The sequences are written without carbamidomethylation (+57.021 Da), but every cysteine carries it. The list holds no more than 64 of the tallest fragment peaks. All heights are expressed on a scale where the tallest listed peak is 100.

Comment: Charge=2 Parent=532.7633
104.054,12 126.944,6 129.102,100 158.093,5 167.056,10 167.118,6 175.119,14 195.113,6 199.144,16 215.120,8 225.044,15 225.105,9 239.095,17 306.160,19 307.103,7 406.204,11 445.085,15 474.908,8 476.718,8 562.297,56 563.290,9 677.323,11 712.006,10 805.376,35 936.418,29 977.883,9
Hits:
- KMQDGVGSSR 99%
Molecular formula: C41H73N15O16S
Theoretical neutral mass: 1063.5080 Da
Explained intensity: 38%
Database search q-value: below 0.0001
Protein: Uncharacterized AAA domain-containing protein ycf46 (HMPREF9195_01322, A0AA87NQT6)
Measured neutral mass: 1063.512 Da
Residues the ladder does not order: G5-V6, G7-S9
Labelled peaks:
y1: 175.119
y4: 406.204
y6: 562.297
y7: 677.323
y8: 805.376
y9: 936.418
y1-NH3: 158.093
M immonium: 104.054

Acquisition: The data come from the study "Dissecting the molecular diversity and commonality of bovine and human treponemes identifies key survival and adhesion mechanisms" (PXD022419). The enzyme used for digestion was trypsin. What were the spectra measured on? Q Exactive.